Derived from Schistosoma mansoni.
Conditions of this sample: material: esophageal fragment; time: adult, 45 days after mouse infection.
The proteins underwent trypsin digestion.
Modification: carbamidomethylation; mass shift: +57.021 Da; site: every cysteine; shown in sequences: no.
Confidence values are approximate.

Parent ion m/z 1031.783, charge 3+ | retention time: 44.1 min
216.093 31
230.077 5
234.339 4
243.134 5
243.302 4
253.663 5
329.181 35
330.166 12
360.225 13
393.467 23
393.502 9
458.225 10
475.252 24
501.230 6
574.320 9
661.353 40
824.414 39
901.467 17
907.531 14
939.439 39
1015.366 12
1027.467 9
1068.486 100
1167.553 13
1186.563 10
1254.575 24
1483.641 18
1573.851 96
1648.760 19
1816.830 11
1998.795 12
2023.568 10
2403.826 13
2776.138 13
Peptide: SQIESPSQTTDM[+15.9949]STTNDSVEDYSVDNVK
Estimated confidence: good
Also possible: n/a
PTMs: oxidation on M12 | Formula: C124H197N33O57S | Explained intensity: 55% | Cleavages seen: 12 of 27 | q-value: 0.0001 | Protein: Golgi resident protein GCP60 (G4M014) | Residues: 220-247 | Organism: Schistosoma mansoni | Observed mass: 3092.327 Da | Order taken from the database: S1-I3, S5-T15, N16-D17, N26-K28
Peak identities: 360.225 [y3 +NVK]; 475.252 [y4 +D]; 574.320 [y5 +V]; 661.353 [y6 +S]; 824.414 [y7 +Y]; 939.439 [y8 +D]; 1068.486 [y9 +E]; 1167.553 [y10 +V]; 1254.575 [y11 +S]; 1483.641 [y13 +ND]; 329.181 [b3 +SQI]; 458.225 [b4 +E]; 230.077 [int(ND)]; 243.134 [int(IE)]; 330.166 [int(IES)]